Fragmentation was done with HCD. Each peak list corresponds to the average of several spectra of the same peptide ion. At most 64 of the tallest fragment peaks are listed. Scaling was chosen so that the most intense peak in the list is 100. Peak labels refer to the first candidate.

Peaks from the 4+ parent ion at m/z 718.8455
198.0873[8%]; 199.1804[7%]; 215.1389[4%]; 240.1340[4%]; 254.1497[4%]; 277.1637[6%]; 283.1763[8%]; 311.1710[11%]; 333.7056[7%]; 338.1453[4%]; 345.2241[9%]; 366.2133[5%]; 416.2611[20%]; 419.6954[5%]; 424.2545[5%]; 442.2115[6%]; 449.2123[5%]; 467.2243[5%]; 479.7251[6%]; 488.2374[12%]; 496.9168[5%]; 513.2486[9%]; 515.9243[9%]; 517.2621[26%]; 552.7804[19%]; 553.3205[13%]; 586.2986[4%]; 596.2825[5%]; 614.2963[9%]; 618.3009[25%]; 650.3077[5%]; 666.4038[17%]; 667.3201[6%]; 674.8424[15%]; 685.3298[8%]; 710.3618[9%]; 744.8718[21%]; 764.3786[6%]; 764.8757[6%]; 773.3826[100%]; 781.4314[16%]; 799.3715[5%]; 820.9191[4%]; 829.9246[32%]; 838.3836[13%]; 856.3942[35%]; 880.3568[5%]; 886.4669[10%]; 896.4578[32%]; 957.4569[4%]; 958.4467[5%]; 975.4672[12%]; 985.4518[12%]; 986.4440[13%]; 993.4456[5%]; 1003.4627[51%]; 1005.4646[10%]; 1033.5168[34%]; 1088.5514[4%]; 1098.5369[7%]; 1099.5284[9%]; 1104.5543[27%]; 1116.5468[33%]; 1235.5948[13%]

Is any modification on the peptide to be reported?
Yes, specifically phosphorylation on S13.

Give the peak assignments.
345.2241 (y3), 416.2611 (y4), 553.3205 (y5), 277.1637 (y5++), 666.4038 (y6), 333.7056 (y6++), 781.4314 (y7), 896.4578 (y8), 1033.5168 (y9), 517.2621 (y9++), 1104.5543 (y10), 552.7804 (y10++), 1235.5948 (y11), 618.3009 (y11++), 674.8424 (y12++), 710.3618 (y13++), 467.2243 (b4), 614.2963 (b5), 685.3298 (b6), 799.3715 (b7), 856.3942 (b8), 1003.4627 (b9), 1116.5468 (b10), 744.8718 (y14-H3PO4++), 773.3826 (y15-H3PO4++), 829.9246 (y16-H3PO4++), 886.4669 (y17-H3PO4++), 449.2123 (b4-H2O), 596.2825 (b5-H2O), 667.3201 (b6-H2O), 838.3836 (b8-H2O), 419.6954 (b8-H2O++), 985.4518 (b9-H2O), 986.4440 (b9-NH3), 1098.5369 (b10-H2O), 1099.5284 (b10-NH3), 215.1389 (a2), 586.2986 (a5), 975.4672 (a9), 1088.5514 (a10)

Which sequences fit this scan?
ELSHFANGFLIGS(+79.97)ALMAHDDLHAAVR
Match confidence: 0.99
Other possibilities: none in contention